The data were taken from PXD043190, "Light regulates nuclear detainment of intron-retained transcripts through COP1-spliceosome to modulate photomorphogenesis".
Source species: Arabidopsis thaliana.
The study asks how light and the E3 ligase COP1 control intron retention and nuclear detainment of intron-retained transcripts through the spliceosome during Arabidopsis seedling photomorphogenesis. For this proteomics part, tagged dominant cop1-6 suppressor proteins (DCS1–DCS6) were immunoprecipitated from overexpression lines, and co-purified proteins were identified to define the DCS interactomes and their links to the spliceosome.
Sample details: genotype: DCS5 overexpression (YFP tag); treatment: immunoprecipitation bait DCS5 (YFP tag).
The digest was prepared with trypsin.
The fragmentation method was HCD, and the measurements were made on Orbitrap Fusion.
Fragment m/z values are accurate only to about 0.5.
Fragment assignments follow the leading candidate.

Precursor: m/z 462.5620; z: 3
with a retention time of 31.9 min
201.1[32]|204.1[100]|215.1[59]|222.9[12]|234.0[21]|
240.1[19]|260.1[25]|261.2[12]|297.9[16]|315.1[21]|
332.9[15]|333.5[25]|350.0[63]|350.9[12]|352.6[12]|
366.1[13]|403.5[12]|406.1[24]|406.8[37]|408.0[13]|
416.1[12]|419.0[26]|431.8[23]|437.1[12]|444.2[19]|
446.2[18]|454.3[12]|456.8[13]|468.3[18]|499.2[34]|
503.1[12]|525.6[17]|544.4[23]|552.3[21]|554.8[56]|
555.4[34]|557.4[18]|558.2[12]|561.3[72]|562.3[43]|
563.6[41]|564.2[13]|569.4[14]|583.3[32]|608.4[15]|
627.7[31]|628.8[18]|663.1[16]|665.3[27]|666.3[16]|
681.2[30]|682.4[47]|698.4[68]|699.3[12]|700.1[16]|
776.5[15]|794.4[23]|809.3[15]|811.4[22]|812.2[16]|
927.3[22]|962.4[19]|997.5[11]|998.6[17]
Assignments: 204.1 y2 | 446.2 y4 | 561.3 y5 | 698.4 y6 | 350.0 y6^2 | 811.4 y7 | 997.5 y9 | 499.2 y9^2 | 563.6 y10^2 | 627.7 y11^2 | 260.1 b2 | 794.4 y7-NH3 | 456.8 p-H2O^3 | 699.3 y6 iso1
Proposed peptides:
  MKEADIHDLEGK: 50%
  MKEADLHDLEGK: 50%
Neutral mass: 1384.664 Da